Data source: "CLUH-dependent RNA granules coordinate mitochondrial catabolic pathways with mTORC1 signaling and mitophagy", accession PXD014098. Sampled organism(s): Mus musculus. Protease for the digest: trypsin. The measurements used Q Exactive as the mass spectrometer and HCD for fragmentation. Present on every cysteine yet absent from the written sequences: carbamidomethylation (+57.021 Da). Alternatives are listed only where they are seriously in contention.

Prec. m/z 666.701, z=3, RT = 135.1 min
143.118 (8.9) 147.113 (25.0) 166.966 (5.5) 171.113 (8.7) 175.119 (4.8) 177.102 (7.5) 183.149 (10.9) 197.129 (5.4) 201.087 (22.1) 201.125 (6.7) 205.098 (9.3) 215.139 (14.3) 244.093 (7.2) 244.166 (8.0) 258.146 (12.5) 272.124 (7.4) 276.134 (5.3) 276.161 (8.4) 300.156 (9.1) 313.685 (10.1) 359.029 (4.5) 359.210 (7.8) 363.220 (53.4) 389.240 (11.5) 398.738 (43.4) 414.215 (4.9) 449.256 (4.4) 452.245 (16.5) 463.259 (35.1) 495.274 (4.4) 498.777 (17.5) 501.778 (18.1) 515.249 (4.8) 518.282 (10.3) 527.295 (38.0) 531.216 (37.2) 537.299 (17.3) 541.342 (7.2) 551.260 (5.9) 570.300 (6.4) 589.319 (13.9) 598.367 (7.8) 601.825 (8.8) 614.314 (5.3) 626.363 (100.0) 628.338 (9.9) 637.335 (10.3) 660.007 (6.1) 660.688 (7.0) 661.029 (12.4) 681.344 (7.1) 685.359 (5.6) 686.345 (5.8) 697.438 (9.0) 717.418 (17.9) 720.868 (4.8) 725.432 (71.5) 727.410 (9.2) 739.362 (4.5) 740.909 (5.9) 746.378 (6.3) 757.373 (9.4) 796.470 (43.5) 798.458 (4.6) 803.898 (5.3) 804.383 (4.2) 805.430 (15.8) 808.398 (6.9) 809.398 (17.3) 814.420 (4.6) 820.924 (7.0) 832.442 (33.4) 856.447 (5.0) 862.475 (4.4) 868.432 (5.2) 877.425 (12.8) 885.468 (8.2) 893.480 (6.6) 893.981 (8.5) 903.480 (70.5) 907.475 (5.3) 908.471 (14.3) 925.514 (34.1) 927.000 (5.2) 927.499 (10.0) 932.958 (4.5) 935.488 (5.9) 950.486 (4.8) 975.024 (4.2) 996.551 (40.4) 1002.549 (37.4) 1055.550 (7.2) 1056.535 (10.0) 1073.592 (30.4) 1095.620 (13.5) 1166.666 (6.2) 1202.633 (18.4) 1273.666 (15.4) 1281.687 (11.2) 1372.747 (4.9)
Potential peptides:
  RDAALVVAEAVADKAELEK, probability 0.99
Molecular formula: C86H148N24O30; Calculated mass: 1997.0793 Da; Matched intensity: 74%; Backbone bonds with an ion: 15 of 18; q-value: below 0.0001; Source protein: Ran GTPase-activating protein 1 (Rangap1, P46061); Protein's organism: Mus musculus
Identified fragments:
- internal VA-CO, 143.118
- y1, 147.113
- internal VA, 171.113
- internal AE, 201.087
- y2-H2O, 258.146
- internal AEA, 272.124
- y2, 276.161
- internal VAE, 300.156
- b6++, 313.685
- y6++, 359.210
- b7++, 363.220
- y3, 389.240
- b8++, 398.738
- b4, 414.215
- y8++, 452.245
- b9++, 463.259
- b10++, 498.777
- y9++, 501.778
- y4, 518.282
- b5, 527.295
- y10++, 537.299
- y5, 589.319
- a6, 598.367
- y11++, 601.825
- b6, 626.363
- y12-H2O++, 628.338
- y12++, 637.335
- prec-H2O+++, 660.688
- prec-NH3+++, 661.029
- a7, 697.438
- y6, 717.418
- b7, 725.432
- y14-H2O++, 727.410
- b15++, 740.909
- b8, 796.470
- b16++, 805.430
- y7, 832.442
- y8-H2O, 885.468
- y8, 903.480
- b9, 925.514
- b10, 996.551
- y9, 1002.549
- y10, 1073.592
- b11, 1095.620
- b12, 1166.666
- y11, 1202.633
- y12, 1273.666
- b13, 1281.687
- y13, 1372.747